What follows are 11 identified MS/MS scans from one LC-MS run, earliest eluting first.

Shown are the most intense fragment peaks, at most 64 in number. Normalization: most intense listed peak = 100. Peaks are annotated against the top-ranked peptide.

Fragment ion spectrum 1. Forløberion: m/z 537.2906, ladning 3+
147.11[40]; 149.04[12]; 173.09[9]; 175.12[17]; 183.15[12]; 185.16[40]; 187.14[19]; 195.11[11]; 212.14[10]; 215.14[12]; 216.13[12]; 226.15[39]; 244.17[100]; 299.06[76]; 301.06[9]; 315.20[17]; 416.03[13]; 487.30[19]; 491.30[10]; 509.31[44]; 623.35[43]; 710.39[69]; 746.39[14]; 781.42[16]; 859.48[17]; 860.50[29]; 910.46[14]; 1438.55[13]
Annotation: 147.11: y1 +K | 244.17: y2 +P | 509.31: y5 +PPA | 623.35: y7 +GG | 710.39: y8 +S | 781.42: y9 +A | 910.46: y10 +E | 315.20: b3 +KVS | 226.15: y2-H2O | 195.11: int. PP | 216.13: int. SK
Likeliest peptide: KVSKQEEASGGPPAPK
Match confidence: high, 99%
Other contenders: none
Mods: none | Elemental formula: C69H116N20O24 | Explained intensity: 55% | Bond coverage: 8 of 15 | Observed mass: 1608.850 Da | Order not shown by the fragments: K1-S3, K4-E6, P12-A14

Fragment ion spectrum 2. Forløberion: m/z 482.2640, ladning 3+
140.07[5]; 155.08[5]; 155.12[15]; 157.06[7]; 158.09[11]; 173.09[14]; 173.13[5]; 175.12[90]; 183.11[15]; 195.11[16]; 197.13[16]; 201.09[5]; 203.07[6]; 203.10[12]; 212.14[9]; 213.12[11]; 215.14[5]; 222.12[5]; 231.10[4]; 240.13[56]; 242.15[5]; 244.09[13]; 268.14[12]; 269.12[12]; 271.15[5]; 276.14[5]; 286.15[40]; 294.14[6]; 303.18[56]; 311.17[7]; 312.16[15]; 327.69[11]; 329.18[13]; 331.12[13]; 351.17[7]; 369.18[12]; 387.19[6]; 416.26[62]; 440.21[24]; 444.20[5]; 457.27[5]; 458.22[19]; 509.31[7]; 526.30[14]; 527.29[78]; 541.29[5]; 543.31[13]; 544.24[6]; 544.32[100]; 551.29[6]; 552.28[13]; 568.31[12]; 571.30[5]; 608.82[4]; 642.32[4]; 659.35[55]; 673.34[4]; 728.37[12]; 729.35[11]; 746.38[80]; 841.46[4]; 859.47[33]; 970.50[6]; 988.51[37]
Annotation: 175.12: y1 +R | 303.18: y2 +Q | 416.26: y3 +I | 544.32: y4 +Q | 659.35: y5 +D | 746.38: y6 +S | 859.47: y7 +L | 988.51: y8 +E | 329.18: b3 +KAE | 457.27: b4 +K | 158.09: y1-NH3 | 286.15: y2-NH3 | 527.29: y4-NH3 | 642.32: y5-NH3 | 728.37: y6-H2O | 729.35: y6-NH3 | 841.46: y7-H2O | 970.50: y8-H2O | 183.11: b2-NH3 | 311.17: b3-H2O | 312.16: b3-NH3 | 568.31: b5-H2O | 173.09: int. AE-CO | 201.09: int. AE | 203.07: int. SD | 242.15: int. QI | 244.09: int. DQ | 331.12: int. SDQ | 369.18: int. EKE-H2O | 387.19: int. EKE | 458.22: int. AEKE
Likeliest peptide: KAEKELSDQIQR
Match confidence: high, 99%
Other contenders: none
Mods: none | Elemental formula: C60H105N19O22 | Explained intensity: 72% | Bond coverage: 9 of 11 | Observed mass: 1443.770 Da | Order not shown by the fragments: K1-E3

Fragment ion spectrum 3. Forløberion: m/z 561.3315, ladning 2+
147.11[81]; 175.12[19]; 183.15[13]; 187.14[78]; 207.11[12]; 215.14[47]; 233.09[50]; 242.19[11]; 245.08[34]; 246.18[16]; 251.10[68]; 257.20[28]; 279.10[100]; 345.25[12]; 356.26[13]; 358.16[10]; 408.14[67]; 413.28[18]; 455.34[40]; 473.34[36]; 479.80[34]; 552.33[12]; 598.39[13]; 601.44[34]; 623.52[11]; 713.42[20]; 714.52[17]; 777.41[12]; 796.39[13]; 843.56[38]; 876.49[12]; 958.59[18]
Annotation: 147.11: y1 +K | 246.18: y2 +V | 345.25: y3 +V | 473.34: y4 +K | 601.44: y5 +K | 714.52: y6 +I | 843.56: y7 +E | 958.59: y8 +D | 479.80: y8++ | 279.10: b2 +YD | 408.14: b3 +E | 777.41: b6 +IKK | 876.49: b7 +V | 455.34: y4-H2O | 413.28: y7-H2O++ | 251.10: a2 | 552.33: precursor-H2O++ | 242.19: int. IK | 245.08: int. DE | 257.20: int. KK | 356.26: int. KKV | 358.16: int. DEI
Likeliest peptide: YDEIKKVVK
Match confidence: high, 99%
Other contenders: none
Mods: none | Elemental formula: C52H88N12O15 | Explained intensity: 72% | Bond coverage: 8 of 8 | Observed mass: 1120.648 Da | Order not shown by the fragments: none

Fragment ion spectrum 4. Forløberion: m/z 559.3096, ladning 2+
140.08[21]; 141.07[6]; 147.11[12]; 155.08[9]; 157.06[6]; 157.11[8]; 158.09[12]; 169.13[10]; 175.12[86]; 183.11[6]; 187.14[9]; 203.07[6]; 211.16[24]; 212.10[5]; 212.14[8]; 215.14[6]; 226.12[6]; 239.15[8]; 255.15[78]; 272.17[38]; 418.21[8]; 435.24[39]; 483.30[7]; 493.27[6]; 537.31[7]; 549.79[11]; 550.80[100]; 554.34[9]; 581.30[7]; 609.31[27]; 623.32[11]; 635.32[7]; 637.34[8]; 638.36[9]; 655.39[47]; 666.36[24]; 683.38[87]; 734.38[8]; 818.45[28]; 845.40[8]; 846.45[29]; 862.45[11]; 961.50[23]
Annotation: 175.12: y1 +R | 272.17: y2 +P | 435.24: y3 +Y | 635.32: y5 +AE | 734.38: y6 +V | 862.45: y7 +Q | 961.50: y8 +V | 483.30: b4 | 554.34: b5 +A | 683.38: b6 +E | 846.45: b7 +Y | 157.11: y1-H2O | 158.09: y1-NH3 | 255.15: y2-NH3 | 418.21: y3-NH3 | 239.15: b2-NH3 | 537.31: b5-NH3 | 666.36: b6-NH3 | 655.39: a6 | 818.45: a7 | 550.80: precursor-NH3++
Likeliest peptide: RVQVAEYPR
Match confidence: high, 99%
Other contenders: none
Mods: none | Elemental formula: C49H80N16O14 | Explained intensity: 75% | Bond coverage: 8 of 8 | Observed mass: 1116.605 Da | Order not shown by the fragments: none

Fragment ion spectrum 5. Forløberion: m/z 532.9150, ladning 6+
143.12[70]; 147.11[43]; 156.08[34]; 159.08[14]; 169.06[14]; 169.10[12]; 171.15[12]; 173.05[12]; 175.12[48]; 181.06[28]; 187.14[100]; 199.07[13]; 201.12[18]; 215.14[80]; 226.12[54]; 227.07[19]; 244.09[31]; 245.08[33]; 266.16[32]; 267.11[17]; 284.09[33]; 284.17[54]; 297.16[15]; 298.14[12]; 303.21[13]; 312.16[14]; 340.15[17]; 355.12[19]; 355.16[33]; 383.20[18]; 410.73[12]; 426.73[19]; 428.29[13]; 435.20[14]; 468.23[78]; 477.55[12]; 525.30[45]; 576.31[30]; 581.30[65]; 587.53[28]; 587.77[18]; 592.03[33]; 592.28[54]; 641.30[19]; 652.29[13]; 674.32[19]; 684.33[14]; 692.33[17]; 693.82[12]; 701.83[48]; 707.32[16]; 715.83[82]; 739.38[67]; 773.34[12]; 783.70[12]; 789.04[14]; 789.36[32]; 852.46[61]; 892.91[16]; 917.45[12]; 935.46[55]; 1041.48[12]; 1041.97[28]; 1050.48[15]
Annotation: 147.11: y1 +K | 284.17: y2 +H | 581.30: y5 +PAE | 935.46: y8 +PQE | 468.23: y8++ | 715.83: y12++ | 477.55: y12+++ | 773.34: y13++ +D | 789.04: y20+++ | 245.08: b2 +ED | 674.32: b12++ | 266.16: y2-H2O | 692.33: y6-H2O | 917.45: y8-H2O | 592.28: y10-H2O++ | 707.32: y12-NH3++ | 227.07: b2-H2O | 340.15: b3-H2O | 244.09: int. GDA | 298.14: int. EPA | 355.16: int. PQE | 383.20: int. PER | 435.20: int. PAEH | 652.29: int. PQEPAE
Likeliest peptide: EDLQGDAVPERHATKDDNEHPQEPAEHK
Match confidence: fairly high, 90%
Other contenders: none
Mods: none | Elemental formula: C132H202N42O51 | Explained intensity: 39% | Bond coverage: 9 of 27 | Observed mass: 3191.446 Da | Order not shown by the fragments: E1-D2, L3-V8, P9-H12, A13-K15, D17-H20, P21-E23, P24-E26

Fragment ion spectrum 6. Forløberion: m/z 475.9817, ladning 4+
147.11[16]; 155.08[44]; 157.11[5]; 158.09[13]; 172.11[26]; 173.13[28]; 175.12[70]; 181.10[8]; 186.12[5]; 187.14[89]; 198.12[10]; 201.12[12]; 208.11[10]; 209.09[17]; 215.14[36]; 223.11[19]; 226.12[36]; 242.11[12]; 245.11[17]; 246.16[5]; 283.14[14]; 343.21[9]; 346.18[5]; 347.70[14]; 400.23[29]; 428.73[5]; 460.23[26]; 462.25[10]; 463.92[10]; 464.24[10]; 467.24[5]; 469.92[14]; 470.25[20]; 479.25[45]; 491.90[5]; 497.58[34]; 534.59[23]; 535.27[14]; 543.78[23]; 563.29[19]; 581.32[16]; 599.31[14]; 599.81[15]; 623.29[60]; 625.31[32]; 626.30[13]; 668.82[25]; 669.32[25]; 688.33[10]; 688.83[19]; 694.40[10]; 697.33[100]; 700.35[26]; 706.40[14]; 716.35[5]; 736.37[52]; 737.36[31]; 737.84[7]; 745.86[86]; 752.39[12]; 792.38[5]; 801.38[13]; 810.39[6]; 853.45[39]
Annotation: 175.12: y1 +R | 246.16: y2 +A | 343.21: y3 +P | 172.11: y3++ | 400.23: y4 +G | 563.29: y5 +Y | 700.35: y6 +H | 428.73: y7++ +R | 479.25: y8++ +T | 543.78: y9++ +E | 625.31: y10++ +Y | 668.82: y11++ +S | 697.33: y12++ +G | 745.86: y13++ +P | 497.58: y13+++ | 283.14: b4 | 157.11: y1-H2O | 470.25: y8-H2O++ | 535.27: y9-NH3++ | 688.33: y12-H2O++ | 801.38: y14-NH3++ | 158.09: a3 | 155.08: int. GP | 198.12: int. PQ-CO | 226.12: int. PQ | 242.11: int. PGS | 669.32: y11++ 13C
Likeliest peptide: GAGPQPGSYETRHYGPAR
Match confidence: high, 99%
Other contenders: none
Mods: none | Elemental formula: C82H121N27O26 | Explained intensity: 52% | Bond coverage: 14 of 17 | Observed mass: 1899.898 Da | Order not shown by the fragments: G1-P4

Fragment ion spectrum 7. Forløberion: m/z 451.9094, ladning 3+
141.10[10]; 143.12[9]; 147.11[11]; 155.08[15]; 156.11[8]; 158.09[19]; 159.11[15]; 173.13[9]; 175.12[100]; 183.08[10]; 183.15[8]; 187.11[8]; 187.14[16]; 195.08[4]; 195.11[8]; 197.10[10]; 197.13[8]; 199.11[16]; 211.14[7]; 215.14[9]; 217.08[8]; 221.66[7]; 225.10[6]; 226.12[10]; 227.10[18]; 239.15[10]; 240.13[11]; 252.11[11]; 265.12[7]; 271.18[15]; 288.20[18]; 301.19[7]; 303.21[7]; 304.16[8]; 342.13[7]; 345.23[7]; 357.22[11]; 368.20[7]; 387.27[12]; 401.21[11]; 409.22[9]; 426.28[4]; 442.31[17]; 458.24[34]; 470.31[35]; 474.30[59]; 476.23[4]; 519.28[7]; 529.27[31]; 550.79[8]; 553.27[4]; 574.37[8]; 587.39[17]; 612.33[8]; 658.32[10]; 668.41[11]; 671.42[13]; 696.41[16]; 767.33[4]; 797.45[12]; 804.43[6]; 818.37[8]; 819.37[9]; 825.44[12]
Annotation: 175.12: y1 +R | 304.16: y2 +E | 401.21: y3 +P | 458.24: y4 +G | 529.27: y5 +A | 658.32: y6 +E | 357.22: b3 +VRT | 470.31: b4 +L | 696.41: b6 +PE | 825.44: b7 +E | 158.09: y1-NH3 | 239.15: b2-NH3 | 442.31: a4 | 668.41: a6 | 797.45: a7 | 226.12: int. AGP
Likeliest peptide: VRTLPEEAGPER
Match confidence: high, 99%
Other contenders: none
Mods: none | Elemental formula: C57H96N18O20 | Explained intensity: 41% | Bond coverage: 8 of 11 | Observed mass: 1352.706 Da | Order not shown by the fragments: V1-T3, P5-E6

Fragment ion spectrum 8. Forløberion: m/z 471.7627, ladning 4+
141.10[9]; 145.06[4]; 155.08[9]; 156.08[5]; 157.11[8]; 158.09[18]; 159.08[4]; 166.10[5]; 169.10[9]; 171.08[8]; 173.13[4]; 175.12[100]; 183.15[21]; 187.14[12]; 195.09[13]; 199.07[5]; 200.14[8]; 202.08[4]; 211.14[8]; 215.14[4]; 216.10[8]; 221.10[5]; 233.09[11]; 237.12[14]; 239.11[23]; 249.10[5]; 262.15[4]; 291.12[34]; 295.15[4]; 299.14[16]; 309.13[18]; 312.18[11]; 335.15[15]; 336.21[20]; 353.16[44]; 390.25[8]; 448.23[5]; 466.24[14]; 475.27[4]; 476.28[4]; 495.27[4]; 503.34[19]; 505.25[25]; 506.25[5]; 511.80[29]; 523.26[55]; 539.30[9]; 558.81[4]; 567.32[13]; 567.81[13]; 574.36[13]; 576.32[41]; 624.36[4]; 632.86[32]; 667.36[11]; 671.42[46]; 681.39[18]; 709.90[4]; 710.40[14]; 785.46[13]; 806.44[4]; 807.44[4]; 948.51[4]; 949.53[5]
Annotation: 175.12: y1 +R | 312.18: y2 +H | 539.30: y4 +NL | 667.36: y5 +Q | 476.28: y7++ +KR | 511.80: y8++ +A | 576.32: y9++ +E | 632.86: y10++ +L | 681.39: y11++ +P | 709.90: y12++ +G | 239.11: b2 +HT | 353.16: b3 +N | 466.24: b4 +L | 523.26: b5 +G | 157.11: y1-H2O | 158.09: y1-NH3 | 295.15: y2-NH3 | 806.44: y6-NH3 | 567.32: y9-H2O++ | 567.81: y9-NH3++ | 221.10: b2-H2O | 335.15: b3-H2O | 448.23: b4-H2O | 505.25: b5-H2O | 495.27: a5 | 155.08: int. GP | 183.15: int. PL-CO | 200.14: int. AK | 211.14: int. PL | 216.10: int. TN
Likeliest peptide: HTNLGPLEAKRQNLHR
Match confidence: high, 99%
Other contenders: none
Mods: none | Elemental formula: C80H134N30O23 | Explained intensity: 61% | Bond coverage: 12 of 15 | Observed mass: 1883.022 Da | Order not shown by the fragments: H1-T2, K10-R11, N13-L14

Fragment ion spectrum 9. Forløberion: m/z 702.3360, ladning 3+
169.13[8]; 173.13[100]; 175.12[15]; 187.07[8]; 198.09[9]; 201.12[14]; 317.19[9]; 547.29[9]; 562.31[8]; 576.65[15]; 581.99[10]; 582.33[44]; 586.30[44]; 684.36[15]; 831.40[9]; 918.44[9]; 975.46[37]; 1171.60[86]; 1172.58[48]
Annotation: 175.12: y1 +R | 317.19: y3 +AA | 547.29: y5 +TE | 684.36: y6 +H | 831.40: y7 +F | 918.44: y8 +S | 975.46: y9 +G | 1171.60: y11 +PV | 586.30: y11++ | 201.12: b2 +SL | 173.13: a2 | 187.07: int. GE
Likeliest peptide: SLGGESSGGTTPVGSFHTEAAR
Match confidence: fairly high, 90%
Other contenders: none
Mods: none | Elemental formula: C87H137N27O34 | Explained intensity: 72% | Bond coverage: 9 of 21 | Observed mass: 2103.986 Da | Order not shown by the fragments: S1-L2, G3-T11, P12-V13, T18-E19

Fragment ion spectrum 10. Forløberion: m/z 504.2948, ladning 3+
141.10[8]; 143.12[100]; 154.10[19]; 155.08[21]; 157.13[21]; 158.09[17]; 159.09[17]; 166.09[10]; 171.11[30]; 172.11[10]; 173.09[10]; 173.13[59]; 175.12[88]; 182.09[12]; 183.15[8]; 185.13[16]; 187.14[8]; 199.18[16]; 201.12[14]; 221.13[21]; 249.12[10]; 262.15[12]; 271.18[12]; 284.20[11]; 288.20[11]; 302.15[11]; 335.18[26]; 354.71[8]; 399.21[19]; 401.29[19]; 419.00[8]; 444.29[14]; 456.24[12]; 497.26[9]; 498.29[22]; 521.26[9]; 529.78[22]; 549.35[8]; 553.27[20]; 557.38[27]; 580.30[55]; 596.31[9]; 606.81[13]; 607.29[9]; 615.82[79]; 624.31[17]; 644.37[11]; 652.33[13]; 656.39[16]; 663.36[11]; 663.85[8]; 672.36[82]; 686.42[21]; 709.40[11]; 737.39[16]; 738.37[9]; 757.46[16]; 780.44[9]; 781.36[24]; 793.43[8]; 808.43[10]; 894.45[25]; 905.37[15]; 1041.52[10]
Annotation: 175.12: y1 +R | 288.20: y2 +L | 401.29: y3 +L | 557.38: y5 +GV | 686.42: y6 +E | 757.46: y7 +A | 549.35: y10++ +RAL | 656.39: y12++ +VD | 158.09: y1-NH3 | 182.09: b2-H2O | 553.27: b5-NH3 | 624.31: b6-NH3 | 737.39: b7-NH3 | 808.43: b8-NH3 | 497.26: b10-H2O++ | 172.11: a2 | 271.18: a3 | 498.29: precursor-H2O+++
Likeliest peptide: QAVDRALAEGVLLR
Match confidence: high, 99%
Other contenders: none
Mods: none | Elemental formula: C65H115N21O20 | Explained intensity: 27% | Bond coverage: 8 of 13 | Observed mass: 1509.863 Da | Order not shown by the fragments: Q1-A2, V3-D4, R5-L7, G10-V11

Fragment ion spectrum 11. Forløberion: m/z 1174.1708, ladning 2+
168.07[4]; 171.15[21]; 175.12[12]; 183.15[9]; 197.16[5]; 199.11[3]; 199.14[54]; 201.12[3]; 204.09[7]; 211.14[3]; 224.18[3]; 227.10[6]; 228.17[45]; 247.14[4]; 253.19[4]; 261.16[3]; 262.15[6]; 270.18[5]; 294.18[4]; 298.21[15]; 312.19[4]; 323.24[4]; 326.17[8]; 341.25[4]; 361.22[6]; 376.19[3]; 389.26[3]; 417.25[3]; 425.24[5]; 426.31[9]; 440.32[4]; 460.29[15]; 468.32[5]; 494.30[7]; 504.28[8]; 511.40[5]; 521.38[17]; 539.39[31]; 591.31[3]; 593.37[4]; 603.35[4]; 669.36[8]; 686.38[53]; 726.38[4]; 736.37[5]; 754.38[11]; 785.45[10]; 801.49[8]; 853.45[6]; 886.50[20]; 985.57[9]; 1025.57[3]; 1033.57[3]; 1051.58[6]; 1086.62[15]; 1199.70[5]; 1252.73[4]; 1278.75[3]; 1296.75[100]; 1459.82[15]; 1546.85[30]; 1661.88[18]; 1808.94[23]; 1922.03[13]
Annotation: 175.12: y1 +R | 262.15: y2 +S | 361.22: y3 +V | 460.29: y4 +V | 686.38: y6 +PE | 785.45: y7 +V | 886.50: y8 +T | 985.57: y9 +V | 1086.62: y10 +T | 1199.70: y11 +I | 1296.75: y12 +P | 1459.82: y13 +Y | 1546.85: y14 +S | 1661.88: y15 +D | 1808.94: y16 +F | 1922.03: y17 +L | 1025.57: y18++ +K | 199.14: b2 +VV | 298.21: b3 +V | 426.31: b4 +K | 539.39: b5 +L | 801.49: b7 +FD | 1051.58: b9 +SY | 669.36: y6-NH3 | 1278.75: y12-H2O | 521.38: b5-H2O | 1033.57: b9-H2O | 171.15: a2 | 511.40: a5 | 183.15: int. PI-CO | 199.11: int. PE-CO | 201.12: int. TV | 211.14: int. PI | 227.10: int. PE | 228.17: int. VK | 261.16: int. LF | 294.18: int. PIT-H2O | 312.19: int. PIT | 326.17: int. VPE | 341.25: int. VKL | 376.19: int. LFD | 389.26: int. KLF | 425.24: int. VPEV | 440.32: int. VVKL | 504.28: int. KLFD
Likeliest peptide: VVVKLFDSYPITVTVPEVVSR
Match confidence: high, 99%
Other contenders: none
Mods: none | Elemental formula: C110H179N25O31 | Explained intensity: 88% | Bond coverage: 18 of 20 | Observed mass: 2346.327 Da | Order not shown by the fragments: P16-E17

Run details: Sample from Equus caballus. The study examines systemic proteome changes in early equine pregnancy by comparing blood plasma from pregnant and non-pregnant Thoroughbred mares at day 14 after ovulation. Plasma results were aligned with proteomes of uterine fluid (histotroph) and conceptus yolk sac fluid from 14-day pregnant mares. Enzymatic digestion was performed using trypsin. Fragmentation type: HCD.